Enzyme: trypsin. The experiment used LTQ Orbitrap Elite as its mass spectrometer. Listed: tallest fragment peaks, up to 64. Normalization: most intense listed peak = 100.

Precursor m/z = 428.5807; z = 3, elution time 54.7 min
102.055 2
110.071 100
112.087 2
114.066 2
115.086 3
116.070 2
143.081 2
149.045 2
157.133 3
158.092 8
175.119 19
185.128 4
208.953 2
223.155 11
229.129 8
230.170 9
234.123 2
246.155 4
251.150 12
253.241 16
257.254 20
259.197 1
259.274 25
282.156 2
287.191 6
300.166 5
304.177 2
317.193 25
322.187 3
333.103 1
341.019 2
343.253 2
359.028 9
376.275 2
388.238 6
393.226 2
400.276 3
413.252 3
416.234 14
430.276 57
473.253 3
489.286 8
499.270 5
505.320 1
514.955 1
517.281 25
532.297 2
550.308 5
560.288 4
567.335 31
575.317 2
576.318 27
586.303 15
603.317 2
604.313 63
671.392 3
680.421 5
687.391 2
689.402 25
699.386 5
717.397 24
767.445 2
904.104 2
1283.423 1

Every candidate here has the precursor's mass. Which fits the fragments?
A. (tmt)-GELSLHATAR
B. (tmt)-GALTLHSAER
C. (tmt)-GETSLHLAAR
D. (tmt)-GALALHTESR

Result: C, (tmt)-GETSLHLAAR. Count of matched b and y ions: 5 for A, 3 for B, 13 for C and 3 for D.

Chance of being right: 0.99
Assignments:
y1	175.119
y2	246.155
y3	317.193
y4	430.276
y5	567.335
y6	680.421
y7	767.445
y9²⁺	499.270
b1	287.191
b2	416.234
b3	517.281
b4	604.313
b5	717.397
y1-NH3	158.092
y2-NH3	229.129
y3-NH3	300.166
y4-NH3	413.252
y5-NH3	550.308
b4-H2O	586.303
b5-H2O	699.386
a1	259.197
a2	388.238
a3	489.286
a4	576.318
a5	689.402
AA-CO internal	115.086
AA internal	143.081
LA-CO internal	157.133
LA internal	185.128
LH-CO internal	223.155
LH internal	251.150
HLA internal	322.187
HLAA internal	393.226
immonium E	102.055
immonium H	110.071
immonium R-NH3	112.087
tag ion	230.170